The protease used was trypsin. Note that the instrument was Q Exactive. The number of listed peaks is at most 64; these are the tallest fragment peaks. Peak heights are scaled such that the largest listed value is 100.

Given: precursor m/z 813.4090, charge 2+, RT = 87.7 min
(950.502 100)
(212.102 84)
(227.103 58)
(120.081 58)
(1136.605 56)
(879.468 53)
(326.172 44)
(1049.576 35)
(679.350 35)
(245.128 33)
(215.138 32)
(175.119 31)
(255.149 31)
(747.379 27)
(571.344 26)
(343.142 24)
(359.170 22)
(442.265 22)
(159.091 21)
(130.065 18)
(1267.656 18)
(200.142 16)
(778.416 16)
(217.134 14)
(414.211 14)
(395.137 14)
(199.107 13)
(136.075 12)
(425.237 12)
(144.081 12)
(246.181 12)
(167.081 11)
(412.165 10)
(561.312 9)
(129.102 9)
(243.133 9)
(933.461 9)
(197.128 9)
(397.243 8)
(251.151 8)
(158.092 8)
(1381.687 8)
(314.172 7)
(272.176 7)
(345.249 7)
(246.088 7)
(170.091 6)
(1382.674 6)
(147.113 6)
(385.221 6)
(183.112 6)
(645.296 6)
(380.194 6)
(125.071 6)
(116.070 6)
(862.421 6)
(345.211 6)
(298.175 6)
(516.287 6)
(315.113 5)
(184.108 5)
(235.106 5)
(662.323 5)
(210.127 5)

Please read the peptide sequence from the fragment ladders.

Since the precursor at m/z 813.4090 has charge 2+, its neutral mass is 1624.803 Da.

Beginning at water plus a proton (19.018), read the y ions from the C-terminus:
y1 175.119: +156.101 = R
y(n) 516.287: +341.168 = a stretch that the mass alone does not identify
y(n) 679.350: +163.063 = Y
y(n) 778.416: +99.066 = V
y(n) 879.468: +101.052 = T
y(n) 950.502: +71.034 = A
y(n) 1049.576: +99.074 = V
y(n) 1136.605: +87.029 = S
y(n) 1267.656: +131.051 = M
y(n) 1381.687: +114.031 = N
Difference between MH+ and the last y ion: 244.12 = perhaps F + P, or L/I + M (order unknown)

Reading from the N-terminal end, the b series starts at a proton (1.007):
b2 245.128: +244.121 = perhaps F + P, or L/I + M (order unknown)
b3 359.170: +114.042 = N

Combined: [244.121 Da]NMSVATVY[341.168 Da]R. These steps give only the mass of each gap.

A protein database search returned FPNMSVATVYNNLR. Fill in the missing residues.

FP weighs 244.121, for the gap of 244.121.
NNL weighs 341.170, for the gap of 341.168.
The whole peptide comes to 1624.803 Da, against 1624.803 measured.

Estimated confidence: high, 99%
Identified fragments: [(950.502, "y8"), (212.102, "int. PN"), (120.081, "imm(F)"), (1136.605, "y10"), (879.468, "y7"), (1049.576, "y9"), (679.350, "y5"), (245.128, "b2"), (175.119, "y1"), (343.142, "int. PNM"), (359.170, "b3"), (1267.656, "y11"), (778.416, "y6"), (217.134, "a2"), (136.075, "imm(Y)"), (158.092, "y1-NH3"), (1381.687, "y12"), (246.088, "int. NM"), (385.221, "y3-NH3"), (516.287, "y4"), (184.108, "int. PN-CO"), (662.323, "y5-NH3")]